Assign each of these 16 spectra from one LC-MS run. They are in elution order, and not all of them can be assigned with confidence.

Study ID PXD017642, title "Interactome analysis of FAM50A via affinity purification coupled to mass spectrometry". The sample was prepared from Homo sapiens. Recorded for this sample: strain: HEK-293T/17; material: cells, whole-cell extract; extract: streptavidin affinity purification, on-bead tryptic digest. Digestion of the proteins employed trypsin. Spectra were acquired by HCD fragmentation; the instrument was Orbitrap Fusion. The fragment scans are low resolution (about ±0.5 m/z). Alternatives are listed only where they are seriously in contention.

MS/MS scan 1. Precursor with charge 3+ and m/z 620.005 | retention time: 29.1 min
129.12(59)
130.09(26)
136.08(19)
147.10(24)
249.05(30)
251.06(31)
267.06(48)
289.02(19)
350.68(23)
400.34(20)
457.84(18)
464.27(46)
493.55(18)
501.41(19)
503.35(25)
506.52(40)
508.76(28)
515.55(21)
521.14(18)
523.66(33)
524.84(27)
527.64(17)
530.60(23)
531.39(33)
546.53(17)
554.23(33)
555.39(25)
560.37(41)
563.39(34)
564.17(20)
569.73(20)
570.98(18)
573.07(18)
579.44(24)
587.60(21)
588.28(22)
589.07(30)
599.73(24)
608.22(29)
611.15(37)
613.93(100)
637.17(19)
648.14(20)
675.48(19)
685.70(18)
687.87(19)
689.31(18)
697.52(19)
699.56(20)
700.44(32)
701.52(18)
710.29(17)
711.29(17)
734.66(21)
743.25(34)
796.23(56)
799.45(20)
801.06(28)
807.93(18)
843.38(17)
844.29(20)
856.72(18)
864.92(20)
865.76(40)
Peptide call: KKTEVEIETVHVSTEK at M+1
How sure: very high
Could also be: n/a
Assigned peaks: 129.12 y1-H2O or b2²⁺ | 147.10 y1 | 457.84 y12³⁺ | 464.27 y4 | 515.55 y9²⁺ | 563.39 y5 | 579.44 b10²⁺ | 613.93 precursor-H2O³⁺ | 648.14 b11²⁺ | 697.52 b12²⁺ or b6-H2O | 700.44 y6 | 701.52 y6 iso1 | 799.45 y7 | 801.06 y14²⁺ | 864.92 y15²⁺

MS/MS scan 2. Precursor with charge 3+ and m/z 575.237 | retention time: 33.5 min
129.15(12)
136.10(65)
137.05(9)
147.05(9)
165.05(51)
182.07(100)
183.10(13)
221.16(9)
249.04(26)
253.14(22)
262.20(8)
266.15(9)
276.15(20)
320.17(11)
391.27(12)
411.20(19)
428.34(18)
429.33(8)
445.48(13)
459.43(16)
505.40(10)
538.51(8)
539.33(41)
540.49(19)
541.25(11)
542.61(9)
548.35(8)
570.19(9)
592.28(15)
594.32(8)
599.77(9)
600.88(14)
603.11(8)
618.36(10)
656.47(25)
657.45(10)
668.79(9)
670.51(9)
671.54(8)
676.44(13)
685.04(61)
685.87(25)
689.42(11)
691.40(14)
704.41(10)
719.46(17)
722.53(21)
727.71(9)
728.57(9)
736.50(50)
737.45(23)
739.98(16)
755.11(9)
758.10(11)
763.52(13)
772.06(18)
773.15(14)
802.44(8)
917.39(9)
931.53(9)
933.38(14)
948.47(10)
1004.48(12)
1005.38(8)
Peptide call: SSVHQPGSHYCQGCAY
How sure: high
Could also be: n/a
Assigned peaks: 136.10 imm. Y | 147.05 a2 | 182.07 y1 | 253.14 y2 | 411.20 b4 | 459.43 b9²⁺ | 539.33 b5 | 540.49 b5 iso1 | 592.28 b11²⁺ | 618.36 b6-H2O | 656.47 b12²⁺ | 685.04 b13²⁺ | 736.50 b14²⁺ | 772.06 b15²⁺ | 917.39 b9

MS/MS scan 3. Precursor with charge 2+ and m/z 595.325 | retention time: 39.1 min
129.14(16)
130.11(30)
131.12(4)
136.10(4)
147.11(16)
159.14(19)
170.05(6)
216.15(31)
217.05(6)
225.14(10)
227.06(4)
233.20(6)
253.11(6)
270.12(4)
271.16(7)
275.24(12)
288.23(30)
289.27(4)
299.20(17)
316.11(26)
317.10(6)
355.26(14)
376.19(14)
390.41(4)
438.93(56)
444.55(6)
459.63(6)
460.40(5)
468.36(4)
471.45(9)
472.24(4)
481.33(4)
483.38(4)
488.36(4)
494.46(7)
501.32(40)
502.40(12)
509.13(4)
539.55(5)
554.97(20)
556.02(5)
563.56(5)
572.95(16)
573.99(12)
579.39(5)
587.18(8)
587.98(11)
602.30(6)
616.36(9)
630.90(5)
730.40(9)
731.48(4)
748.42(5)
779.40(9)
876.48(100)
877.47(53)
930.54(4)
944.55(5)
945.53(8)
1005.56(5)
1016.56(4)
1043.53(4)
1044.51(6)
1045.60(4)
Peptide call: T[Formyl]SATALGDKGLK
How sure: very low
Could also be: [Formyl]-TSATALGDKGLK (very low); ESAATDVLQKK (very low); TS[Formyl]ATALGDKGLK (very low)
Assigned peaks for the leading candidate: 129.14 y1-H2O | 130.11 y1-NH3 | 147.11 y1 | 270.12 b3-H2O | 288.23 b3 | 299.20 y3-H2O | 602.30 a7 | 730.40 y7 | 731.48 y7 iso1 | 930.54 b10

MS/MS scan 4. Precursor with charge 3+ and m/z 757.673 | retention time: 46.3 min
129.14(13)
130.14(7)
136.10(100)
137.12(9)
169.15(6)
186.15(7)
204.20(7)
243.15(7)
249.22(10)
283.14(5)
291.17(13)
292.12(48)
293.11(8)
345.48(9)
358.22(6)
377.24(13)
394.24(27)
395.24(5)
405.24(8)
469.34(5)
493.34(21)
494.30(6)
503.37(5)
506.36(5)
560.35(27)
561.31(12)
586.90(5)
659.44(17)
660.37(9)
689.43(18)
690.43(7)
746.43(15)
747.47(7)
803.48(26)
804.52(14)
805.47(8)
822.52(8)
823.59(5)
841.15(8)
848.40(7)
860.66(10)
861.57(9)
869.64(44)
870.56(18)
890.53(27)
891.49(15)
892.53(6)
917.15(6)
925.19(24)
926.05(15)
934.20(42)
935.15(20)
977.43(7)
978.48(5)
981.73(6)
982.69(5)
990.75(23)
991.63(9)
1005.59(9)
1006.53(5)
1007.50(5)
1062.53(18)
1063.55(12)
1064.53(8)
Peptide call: AGYLEGGKDSCQGDSGGPVVCSGK
How sure: high
Could also be: n/a
Assigned peaks: 129.14 b2 | 136.10 imm. Y | 186.15 y2-H2O | 204.20 y2 | 291.17 y3 | 292.12 b3 | 345.48 y7²⁺ | 377.24 y4-NH3 or a4 | 394.24 y4 | 395.24 y4 iso1 | 405.24 b4 | 493.34 y5 | 494.30 y5 iso1 | 503.37 y11²⁺ | 506.36 a5 | 586.90 y13-H2O²⁺ | 689.43 y7 | 690.43 y7 iso1 | 746.43 y8 | 747.47 y8 iso1 | 803.48 y9 | 804.52 y9 iso1 | 841.15 y18²⁺ | 860.66 y19-H2O²⁺ | 869.64 y19²⁺ | 890.53 y10 | 925.19 y20-H2O²⁺ | 934.20 y20²⁺ | 990.75 y21²⁺ | 1005.59 y11 | 1006.53 y11 iso1 | 1062.53 y12

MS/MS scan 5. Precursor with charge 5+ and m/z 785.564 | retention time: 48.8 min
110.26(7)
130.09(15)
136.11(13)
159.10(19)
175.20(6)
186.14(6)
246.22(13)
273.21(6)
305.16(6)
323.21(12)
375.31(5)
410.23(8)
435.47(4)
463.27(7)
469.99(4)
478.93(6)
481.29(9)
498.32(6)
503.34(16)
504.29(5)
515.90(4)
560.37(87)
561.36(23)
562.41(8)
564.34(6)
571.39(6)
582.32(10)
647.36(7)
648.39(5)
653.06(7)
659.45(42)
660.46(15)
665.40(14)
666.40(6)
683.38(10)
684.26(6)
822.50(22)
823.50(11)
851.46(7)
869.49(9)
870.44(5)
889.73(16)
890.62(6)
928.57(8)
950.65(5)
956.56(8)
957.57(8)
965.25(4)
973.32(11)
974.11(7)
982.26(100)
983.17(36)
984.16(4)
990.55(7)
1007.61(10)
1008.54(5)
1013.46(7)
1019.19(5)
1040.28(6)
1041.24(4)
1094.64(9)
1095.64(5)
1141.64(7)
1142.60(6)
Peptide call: unknown

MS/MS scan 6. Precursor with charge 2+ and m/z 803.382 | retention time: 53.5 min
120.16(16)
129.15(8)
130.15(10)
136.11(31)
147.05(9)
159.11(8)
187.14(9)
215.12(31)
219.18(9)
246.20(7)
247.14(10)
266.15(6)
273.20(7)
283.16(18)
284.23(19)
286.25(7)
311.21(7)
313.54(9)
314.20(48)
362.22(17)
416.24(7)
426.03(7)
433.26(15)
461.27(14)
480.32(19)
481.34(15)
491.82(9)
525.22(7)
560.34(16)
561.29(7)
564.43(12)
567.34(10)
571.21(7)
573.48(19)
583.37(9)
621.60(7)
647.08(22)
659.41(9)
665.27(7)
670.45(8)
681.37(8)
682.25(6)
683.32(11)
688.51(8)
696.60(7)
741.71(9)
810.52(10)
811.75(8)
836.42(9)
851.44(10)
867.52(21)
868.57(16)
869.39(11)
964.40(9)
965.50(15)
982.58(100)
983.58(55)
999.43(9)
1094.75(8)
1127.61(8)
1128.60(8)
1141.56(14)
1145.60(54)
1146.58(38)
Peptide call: VDVFYN[Deamidated]GENSPVHK
How sure: low
Could also be: VDVFYNGEN[Deamidated]SPVHK (low)
Assigned peaks for the leading candidate: 120.16 imm. F | 129.15 y1-H2O | 130.15 y1-NH3 | 136.11 imm. Y | 147.05 y1 | 187.14 a2 | 215.12 b2 | 266.15 y2-H2O | 284.23 y2 | 286.25 a3 | 314.20 b3 | 433.26 a4 | 461.27 b4 | 480.32 y4 | 491.82 y9²⁺ | 567.34 y5 | 573.48 y10²⁺ | 647.08 y11²⁺ | 681.37 y6 | 696.60 y12²⁺ | 810.52 y7 | 867.52 y8 | 965.50 y9-NH3 | 982.58 y9 | 983.58 y9 iso1 | 1127.61 y10-H2O | 1145.60 y10 | 1146.58 y10 iso1

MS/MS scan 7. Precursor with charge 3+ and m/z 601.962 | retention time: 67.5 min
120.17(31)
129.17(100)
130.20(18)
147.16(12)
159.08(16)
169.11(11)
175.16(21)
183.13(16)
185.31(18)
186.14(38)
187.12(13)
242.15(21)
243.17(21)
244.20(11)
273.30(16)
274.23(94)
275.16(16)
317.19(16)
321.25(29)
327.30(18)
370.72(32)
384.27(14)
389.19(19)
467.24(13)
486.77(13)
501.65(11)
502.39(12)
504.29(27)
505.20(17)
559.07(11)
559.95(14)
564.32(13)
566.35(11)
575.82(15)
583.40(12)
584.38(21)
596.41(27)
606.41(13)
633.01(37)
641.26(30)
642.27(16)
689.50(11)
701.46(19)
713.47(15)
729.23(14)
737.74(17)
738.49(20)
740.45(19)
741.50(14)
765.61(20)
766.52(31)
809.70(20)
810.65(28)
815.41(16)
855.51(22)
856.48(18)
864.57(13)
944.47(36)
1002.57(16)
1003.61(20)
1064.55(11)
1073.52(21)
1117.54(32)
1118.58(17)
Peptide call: GKSGPLFS[Formyl]FDVHDDVR
How sure: high
Could also be: n/a
Assigned peaks: 120.17 imm. F | 169.11 b2-NH3 | 175.16 y1 | 186.14 b2 | 273.30 b3 | 274.23 y2 | 321.25 y5²⁺ | 370.72 y6²⁺ | 389.19 y3 | 501.65 y8²⁺ | 504.29 y4 | 633.01 y10²⁺ | 641.26 y5 | 642.27 y5 iso1 | 689.50 y11²⁺ | 737.74 y12²⁺ | 740.45 y6 | 766.52 y13²⁺ | 815.41 b15²⁺ | 855.51 y7 | 1002.57 y8 | 1064.55 b10 | 1117.54 y9 | 1118.58 y9 iso1

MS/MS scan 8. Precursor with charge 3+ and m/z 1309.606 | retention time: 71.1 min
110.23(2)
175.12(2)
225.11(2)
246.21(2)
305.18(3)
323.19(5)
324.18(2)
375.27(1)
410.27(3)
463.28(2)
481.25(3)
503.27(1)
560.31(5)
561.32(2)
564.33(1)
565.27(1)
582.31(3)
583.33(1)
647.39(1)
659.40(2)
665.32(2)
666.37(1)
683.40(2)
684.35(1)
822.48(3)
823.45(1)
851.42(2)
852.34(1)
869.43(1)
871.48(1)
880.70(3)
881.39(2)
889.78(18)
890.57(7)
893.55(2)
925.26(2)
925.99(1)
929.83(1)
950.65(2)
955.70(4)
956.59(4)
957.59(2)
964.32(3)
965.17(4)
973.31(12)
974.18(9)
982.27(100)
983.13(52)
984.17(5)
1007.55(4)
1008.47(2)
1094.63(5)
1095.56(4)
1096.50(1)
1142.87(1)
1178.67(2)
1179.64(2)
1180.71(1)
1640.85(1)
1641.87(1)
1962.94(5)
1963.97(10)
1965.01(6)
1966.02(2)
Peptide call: none found

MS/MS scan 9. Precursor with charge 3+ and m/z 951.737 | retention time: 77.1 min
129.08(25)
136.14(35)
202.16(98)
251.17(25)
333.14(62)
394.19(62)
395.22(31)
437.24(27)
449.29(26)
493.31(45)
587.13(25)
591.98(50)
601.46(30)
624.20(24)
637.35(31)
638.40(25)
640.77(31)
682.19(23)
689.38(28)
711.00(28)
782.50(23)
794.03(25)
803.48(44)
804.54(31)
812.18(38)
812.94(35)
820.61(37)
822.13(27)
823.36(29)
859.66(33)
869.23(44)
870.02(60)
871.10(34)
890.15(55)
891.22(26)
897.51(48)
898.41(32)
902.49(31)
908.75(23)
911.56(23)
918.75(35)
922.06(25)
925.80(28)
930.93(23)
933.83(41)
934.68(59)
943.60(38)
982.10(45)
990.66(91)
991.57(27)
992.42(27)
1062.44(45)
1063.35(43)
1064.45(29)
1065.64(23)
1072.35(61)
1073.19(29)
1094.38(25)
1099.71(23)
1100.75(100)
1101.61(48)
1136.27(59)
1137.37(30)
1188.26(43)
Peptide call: SNMFCAGYLEGGKDSCQGDSGGPVVCSGK
How sure: high
Could also be: n/a
Assigned peaks: 129.08 y1-H2O | 136.14 imm. Y | 202.16 b2 | 333.14 b3 | 394.19 y4 | 493.31 y5 | 689.38 y7 | 803.48 y9 | 812.18 y17²⁺ | 823.36 b16-H2O²⁺ | 869.23 y19²⁺ | 933.83 y20²⁺ | 990.66 y21²⁺ | 1062.44 y12 | 1072.35 y22²⁺ | 1100.75 y23²⁺ | 1136.27 y24²⁺

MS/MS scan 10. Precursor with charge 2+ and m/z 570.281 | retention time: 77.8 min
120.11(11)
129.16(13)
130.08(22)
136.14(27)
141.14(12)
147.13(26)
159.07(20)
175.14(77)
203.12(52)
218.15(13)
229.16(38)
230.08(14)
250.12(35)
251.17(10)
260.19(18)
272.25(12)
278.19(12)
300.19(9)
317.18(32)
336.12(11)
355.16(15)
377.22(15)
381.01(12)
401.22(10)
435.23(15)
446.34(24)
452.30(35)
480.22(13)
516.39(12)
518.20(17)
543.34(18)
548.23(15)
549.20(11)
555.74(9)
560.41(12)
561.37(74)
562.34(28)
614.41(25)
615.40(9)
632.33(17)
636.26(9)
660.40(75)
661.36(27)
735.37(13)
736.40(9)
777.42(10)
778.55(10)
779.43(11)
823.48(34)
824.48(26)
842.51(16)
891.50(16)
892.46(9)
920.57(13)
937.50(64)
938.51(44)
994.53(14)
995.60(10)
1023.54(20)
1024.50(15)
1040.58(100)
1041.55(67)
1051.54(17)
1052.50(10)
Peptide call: VCNYVS[+27.9949]WIK
How sure: low
Could also be: n/a
Assigned peaks: 129.16 y1-H2O | 130.08 y1-NH3 | 136.14 imm. Y | 147.13 y1 | 159.07 imm. W | 175.14 a2 | 203.12 b2 | 260.19 y2 | 300.19 b3-NH3 | 317.18 b3 | 446.34 y3 | 480.22 b4 | 543.34 y4-H2O | 660.40 y5 | 661.36 y5 iso1 | 823.48 y6 | 937.50 y7 | 938.51 y7 iso1 | 1023.54 y8-NH3 | 1024.50 y8-NH3 iso1 | 1040.58 y8 | 1041.55 y8 iso1

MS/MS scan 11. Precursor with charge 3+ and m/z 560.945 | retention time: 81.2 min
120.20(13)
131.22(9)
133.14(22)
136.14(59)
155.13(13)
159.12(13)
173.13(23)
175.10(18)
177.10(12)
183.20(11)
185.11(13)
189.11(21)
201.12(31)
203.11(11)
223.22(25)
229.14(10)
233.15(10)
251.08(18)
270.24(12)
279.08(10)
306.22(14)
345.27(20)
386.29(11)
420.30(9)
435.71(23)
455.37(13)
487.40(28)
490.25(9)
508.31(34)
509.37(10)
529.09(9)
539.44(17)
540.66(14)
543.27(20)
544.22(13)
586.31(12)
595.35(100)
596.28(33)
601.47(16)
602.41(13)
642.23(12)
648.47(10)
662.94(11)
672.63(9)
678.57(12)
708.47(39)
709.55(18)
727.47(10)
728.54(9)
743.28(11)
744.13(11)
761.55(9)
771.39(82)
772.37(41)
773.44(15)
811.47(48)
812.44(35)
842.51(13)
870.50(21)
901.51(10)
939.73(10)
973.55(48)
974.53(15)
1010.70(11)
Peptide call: LRPGDCEVCISYLGR
How sure: high
Could also be: n/a
Assigned peaks: 136.14 imm. Y | 173.13 y3²⁺ | 175.10 y1 | 270.24 b2 | 345.27 y3 | 386.29 b7²⁺ | 435.71 b8²⁺ | 487.40 b9²⁺ | 508.31 y4 | 509.37 y4 iso1 | 539.44 b5 | 595.35 y5 | 596.28 y5 iso1 | 708.47 y6 | 709.55 y6 iso1 | 771.39 b7 | 772.37 b7 iso1 | 811.47 y7 | 870.50 b8 | 973.55 b9 | 974.53 b9 iso1

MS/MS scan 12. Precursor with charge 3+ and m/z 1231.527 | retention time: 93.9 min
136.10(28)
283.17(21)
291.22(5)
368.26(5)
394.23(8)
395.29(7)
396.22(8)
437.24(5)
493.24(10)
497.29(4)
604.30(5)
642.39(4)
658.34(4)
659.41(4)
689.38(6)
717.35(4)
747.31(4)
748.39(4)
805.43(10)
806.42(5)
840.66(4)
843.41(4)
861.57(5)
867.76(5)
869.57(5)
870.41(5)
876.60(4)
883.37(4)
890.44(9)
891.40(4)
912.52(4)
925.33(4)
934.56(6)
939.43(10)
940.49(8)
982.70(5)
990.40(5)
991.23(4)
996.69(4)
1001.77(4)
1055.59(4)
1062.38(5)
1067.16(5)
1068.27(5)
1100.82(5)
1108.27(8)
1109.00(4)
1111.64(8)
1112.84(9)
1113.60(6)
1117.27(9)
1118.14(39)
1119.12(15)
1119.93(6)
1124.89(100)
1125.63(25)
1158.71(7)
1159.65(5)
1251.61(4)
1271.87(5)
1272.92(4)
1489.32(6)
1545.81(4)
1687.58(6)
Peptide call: SAYPGQITSNMFCAGYLEGGKDSCQGDSGGPVVCSGK and a sodium ion in place of a proton (+21.982 Da), position not fixed by the fragments
How sure: low
Could also be: n/a
Assigned peaks: 136.10 imm. Y | 291.22 y3 | 394.23 y4 | 493.24 y5 | 604.30 b6 | 689.38 y7 | 717.35 b7 | 748.39 y16²⁺ | 869.57 y19²⁺ | 890.44 y10 | 891.40 y10 iso1 | 1062.38 y12 | 1111.64 y23²⁺ | 1124.89 y34³⁺

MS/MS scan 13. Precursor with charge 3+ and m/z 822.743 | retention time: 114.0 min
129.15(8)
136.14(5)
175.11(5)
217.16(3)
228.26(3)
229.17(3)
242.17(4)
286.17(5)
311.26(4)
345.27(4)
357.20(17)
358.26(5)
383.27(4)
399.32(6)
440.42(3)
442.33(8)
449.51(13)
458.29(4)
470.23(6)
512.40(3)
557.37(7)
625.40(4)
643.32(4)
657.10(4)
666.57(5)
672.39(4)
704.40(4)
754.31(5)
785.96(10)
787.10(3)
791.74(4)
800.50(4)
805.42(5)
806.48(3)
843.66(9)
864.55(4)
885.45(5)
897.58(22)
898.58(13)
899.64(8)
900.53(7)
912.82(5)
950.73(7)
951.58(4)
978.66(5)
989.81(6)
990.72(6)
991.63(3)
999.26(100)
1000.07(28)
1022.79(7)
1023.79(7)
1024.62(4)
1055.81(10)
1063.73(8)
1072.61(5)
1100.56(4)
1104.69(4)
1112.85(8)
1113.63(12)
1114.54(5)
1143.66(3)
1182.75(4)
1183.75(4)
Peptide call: AGLDLPTIDTGYDSQPQDVLGIR + a sodium ion in place of a proton (+21.982 Da) (site open)
How sure: high
Could also be: n/a
Assigned peaks: 129.15 b2 | 136.14 imm. Y | 175.11 y1 | 242.17 b3 | 345.27 y3 | 357.20 b4 | 358.26 b4 iso1 | 442.33 a5 | 449.51 y8²⁺ | 458.29 y4 | 470.23 b5 | 557.37 y5 | 625.40 y11²⁺ | 672.39 y6 | 785.96 y14²⁺ | 800.50 y7 | 843.66 y15²⁺ | 897.58 y8 | 898.58 y8 iso1 | 950.73 y17²⁺ | 999.26 y18²⁺ | 1055.81 y19²⁺ | 1112.85 y20²⁺ or y10

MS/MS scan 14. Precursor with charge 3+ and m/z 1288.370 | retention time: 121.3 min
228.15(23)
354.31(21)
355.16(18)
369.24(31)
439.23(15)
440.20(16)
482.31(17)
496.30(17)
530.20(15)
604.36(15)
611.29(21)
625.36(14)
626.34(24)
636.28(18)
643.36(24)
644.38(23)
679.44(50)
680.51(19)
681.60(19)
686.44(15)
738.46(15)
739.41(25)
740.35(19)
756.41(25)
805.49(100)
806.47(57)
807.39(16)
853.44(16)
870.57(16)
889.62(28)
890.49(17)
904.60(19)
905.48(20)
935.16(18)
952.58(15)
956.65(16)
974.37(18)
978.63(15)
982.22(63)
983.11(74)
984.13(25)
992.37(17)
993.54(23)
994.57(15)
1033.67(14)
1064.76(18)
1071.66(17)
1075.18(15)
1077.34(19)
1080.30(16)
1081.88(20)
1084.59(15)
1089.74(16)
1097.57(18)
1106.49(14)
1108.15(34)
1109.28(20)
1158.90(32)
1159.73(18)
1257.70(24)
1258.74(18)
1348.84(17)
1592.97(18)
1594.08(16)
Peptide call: KPGILGDSPLGALQPGAQPAN[Deamidated]PLLGELPAGGGLPPELPPR
How sure: very low
Could also be: KPGILGDSPLGALQ[Deamidated]PGAQPANPLLGELPAGGGLPPELPPR (very low); PKGILGDSPLGALQPGAQPAN[Deamidated]PLLGELPAGGGLPPELPPR (very low); KPGILGDSPLGALQPGAQ[Deamidated]PANPLLGELPAGGGLPPELPPR (very low)
Assigned peaks for the leading candidate: 369.24 y3 | 482.31 y4 | 611.29 y5 | 805.49 y7 | 806.47 y7 iso1 | 935.16 b20²⁺ | 978.63 b10 | 1033.67 y21²⁺ | 1071.66 y11-H2O | 1097.57 b23²⁺ | 1106.49 b12 | 1257.70 y13

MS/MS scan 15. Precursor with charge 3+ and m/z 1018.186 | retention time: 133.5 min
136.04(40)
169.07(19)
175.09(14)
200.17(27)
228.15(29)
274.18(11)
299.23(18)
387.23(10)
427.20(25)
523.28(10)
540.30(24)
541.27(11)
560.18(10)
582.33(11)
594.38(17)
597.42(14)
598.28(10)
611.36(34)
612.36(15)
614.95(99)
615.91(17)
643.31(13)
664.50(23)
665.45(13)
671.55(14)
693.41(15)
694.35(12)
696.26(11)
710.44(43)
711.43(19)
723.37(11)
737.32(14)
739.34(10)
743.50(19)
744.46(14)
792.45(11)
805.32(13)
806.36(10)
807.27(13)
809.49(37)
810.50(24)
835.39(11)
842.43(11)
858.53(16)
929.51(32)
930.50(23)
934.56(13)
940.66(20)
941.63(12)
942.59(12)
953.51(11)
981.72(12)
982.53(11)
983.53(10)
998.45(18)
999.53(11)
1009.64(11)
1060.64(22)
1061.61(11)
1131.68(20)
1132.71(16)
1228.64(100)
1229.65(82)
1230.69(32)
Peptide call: NIAQIAVVM[+15.9949]GSCTAGGAYVPAMADENIIVR at M+2
How sure: high
Could also be: n/a
Assigned peaks: 136.04 imm. Y | 175.09 y1 | 200.17 a2 | 228.15 b2 | 274.18 y2 | 299.23 b3 | 387.23 y3 | 427.20 b4 | 523.28 b5-NH3 | 540.30 b5 | 541.27 b5 iso1 | 594.38 b6-NH3 | 597.42 y5-NH3 | 611.36 b6 | 612.36 b6 iso1 | 614.95 y11²⁺ | 664.50 y12²⁺ | 693.41 b7-NH3 | 710.44 b7 | 711.43 b7 iso1 | 743.50 y6 | 792.45 b8-NH3 | 809.49 b8 | 810.50 b8 iso1 | 858.53 y7 | 929.51 y8 | 930.50 y8 iso1 | 1060.64 y9 | 1131.68 y10 | 1132.71 y10 iso1 | 1228.64 y11 | 1229.65 y11 iso1

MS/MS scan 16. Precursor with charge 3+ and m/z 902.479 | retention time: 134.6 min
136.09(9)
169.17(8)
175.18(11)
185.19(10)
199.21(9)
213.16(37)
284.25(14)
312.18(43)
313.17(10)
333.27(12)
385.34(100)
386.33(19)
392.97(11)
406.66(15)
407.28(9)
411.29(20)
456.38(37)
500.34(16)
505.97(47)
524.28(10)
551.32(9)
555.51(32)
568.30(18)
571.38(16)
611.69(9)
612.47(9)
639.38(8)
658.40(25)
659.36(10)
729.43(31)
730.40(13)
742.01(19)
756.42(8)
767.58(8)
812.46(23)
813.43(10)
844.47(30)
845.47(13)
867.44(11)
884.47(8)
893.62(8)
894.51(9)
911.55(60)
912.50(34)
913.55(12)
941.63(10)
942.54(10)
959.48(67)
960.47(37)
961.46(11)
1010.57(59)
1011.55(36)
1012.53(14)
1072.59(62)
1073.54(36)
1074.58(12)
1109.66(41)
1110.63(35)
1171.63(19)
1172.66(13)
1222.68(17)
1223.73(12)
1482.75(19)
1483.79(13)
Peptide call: PAIGDNPFVVVLPDVVIDDASADPLR at M+1
How sure: high
Could also be: n/a
Assigned peaks: 169.17 b2 | 175.18 y1 | 333.27 b7²⁺ | 385.34 y3 | 386.33 y3 iso1 | 456.38 b9²⁺ | 500.34 y4 | 505.97 b10²⁺ | 551.32 b6-NH3 | 555.51 b11²⁺ | 568.30 b6 | 571.38 y5 | 658.40 y6 | 659.36 y6 iso1 | 729.43 y7 | 730.40 y7 iso1 | 742.01 y14²⁺ | 767.58 b15²⁺ | 812.46 b8 | 813.43 b8 iso1 | 844.47 y8 | 845.47 y8 iso1 | 894.51 b9-NH3 | 911.55 b9 | 912.50 b9 iso1 | 942.54 y9-NH3 | 959.48 y9 | 960.47 y9 iso1 | 1010.57 b10 | 1011.55 b10 iso1 | 1072.59 y10 | 1073.54 y10 iso1 | 1109.66 b11 | 1110.63 b11 iso1 | 1171.63 y11 | 1172.66 y11 iso1 | 1222.68 b12 | 1223.73 b12 iso1 | 1482.75 y14 | 1483.79 y14 iso1